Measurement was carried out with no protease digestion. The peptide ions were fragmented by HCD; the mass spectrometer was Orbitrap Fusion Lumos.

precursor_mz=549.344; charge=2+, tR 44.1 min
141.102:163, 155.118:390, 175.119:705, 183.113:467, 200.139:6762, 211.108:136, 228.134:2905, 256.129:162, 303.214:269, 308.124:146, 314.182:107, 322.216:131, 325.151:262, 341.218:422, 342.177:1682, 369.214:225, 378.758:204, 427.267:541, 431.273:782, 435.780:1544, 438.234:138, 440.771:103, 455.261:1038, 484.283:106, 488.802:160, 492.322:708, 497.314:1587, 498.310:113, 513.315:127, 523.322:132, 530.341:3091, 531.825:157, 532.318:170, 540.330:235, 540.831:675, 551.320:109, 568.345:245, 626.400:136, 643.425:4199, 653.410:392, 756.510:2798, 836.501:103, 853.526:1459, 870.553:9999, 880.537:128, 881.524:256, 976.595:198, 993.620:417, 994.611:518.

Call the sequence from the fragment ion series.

The precursor at m/z 549.344, charge 2+, has a neutral mass of 1096.673 Da.

Reading the y ions from the C-terminus, with water plus a proton (19.018) as the start:
y1 175.119: +156.101 = R
y2 303.214: +128.095 = K
y3 431.273: +128.059 = Q
y4 530.341: +99.068 = V
y5 643.425: +113.084 = L/I
y6 756.510: +113.085 = L/I
y7 870.553: +114.043 = N
From the final y ion to the full peptide (MH+): 227.13 = maybe A + R, or L/I + N, or Q + V; order not shown

b series (read from the N-terminus; start 1.007, a proton):
b2 228.134: +227.127 = maybe A + R, or L/I + N, or Q + V; order not shown
b3 342.177: +114.043 = N
b4 455.261: +113.084 = L/I
b5 568.345: +113.084 = L/I

Combined: {227.127}NLLVQKR. These steps give only the mass of each gap. Each L may be isoleucine.

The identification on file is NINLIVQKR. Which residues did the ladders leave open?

NI accounts for the 227.127 gap (calc. 227.127).
Its calculated mass is 1096.672 Da, and the precursor gives 1096.673.

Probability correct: 0.99
Ion assignments: {"870.55": "y7", "200.14": "a2", "643.43": "y5", "530.34": "y4", "228.13": "b2", "756.51": "y6", "342.18": "b3", "435.78": "y7++", "853.53": "y7-NH3", "455.26": "b4", "431.27": "y3", "492.32": "y8++", "175.12": "y1", "540.83": "parent-NH3++", "427.27": "y7-NH3++", "341.22": "internal INL", "303.21": "y2", "325.15": "b3-NH3", "568.35": "b5", "378.76": "y6++", "438.23": "b4-NH3", "626.40": "y5-NH3", "211.11": "b2-NH3", "322.22": "y5++", "513.32": "y4-NH3", "551.32": "b5-NH3", "314.18": "a3"}